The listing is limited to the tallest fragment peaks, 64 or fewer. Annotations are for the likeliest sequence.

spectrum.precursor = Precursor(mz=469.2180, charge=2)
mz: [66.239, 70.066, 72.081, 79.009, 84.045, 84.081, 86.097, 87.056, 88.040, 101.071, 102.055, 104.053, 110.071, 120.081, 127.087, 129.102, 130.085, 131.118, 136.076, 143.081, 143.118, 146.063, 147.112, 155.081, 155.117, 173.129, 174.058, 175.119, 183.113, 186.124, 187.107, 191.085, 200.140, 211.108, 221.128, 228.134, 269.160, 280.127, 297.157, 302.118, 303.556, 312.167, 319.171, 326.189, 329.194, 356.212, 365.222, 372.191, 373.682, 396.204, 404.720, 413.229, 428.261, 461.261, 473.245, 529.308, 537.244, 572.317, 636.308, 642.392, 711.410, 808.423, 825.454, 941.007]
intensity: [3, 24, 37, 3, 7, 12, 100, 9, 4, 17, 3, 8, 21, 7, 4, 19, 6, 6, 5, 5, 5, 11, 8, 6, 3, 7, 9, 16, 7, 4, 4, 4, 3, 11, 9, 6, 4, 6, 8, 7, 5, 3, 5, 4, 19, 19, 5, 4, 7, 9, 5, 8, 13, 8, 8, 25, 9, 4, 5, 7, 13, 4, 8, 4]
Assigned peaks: 175.119 is y1; 319.171 is y3; 537.244 is y5; 636.308 is y6; 174.058 is b1; 302.118 is b2; 473.245 is y5-CH4SO; 572.317 is y6-CH4SO; 373.682 is y7-H2O^2+; 146.063 is a1; 72.081 is imm V; 84.045 is imm Q-NH3; 101.071 is imm Q; 104.053 is imm M
Peptide: (+42.01)-MQVAM(+15.99)SGR, 90%
Modified residues: acetylation on the N-terminus and oxidation on M5; Theoretical neutral mass: 936.4157 Da; Precursor error: +6.1 ppm; Cleavages seen: 5 of 7; Protein match: Aspartyl aminopeptidase (DNPEP, A0AAA9TYV3); Protein's organism: Bos taurus; Observed mass: 936.421 Da; Stretches of unproven order: A4-M5, S6-G7

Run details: Sample source (organism): Bos taurus. Experimental condition: strain: German Holstein; material: kidney cortex and medulla; medium: total mixed ration, 15% crude protein. Proteolytic enzyme: trypsin. Instrument: Q Exactive HF.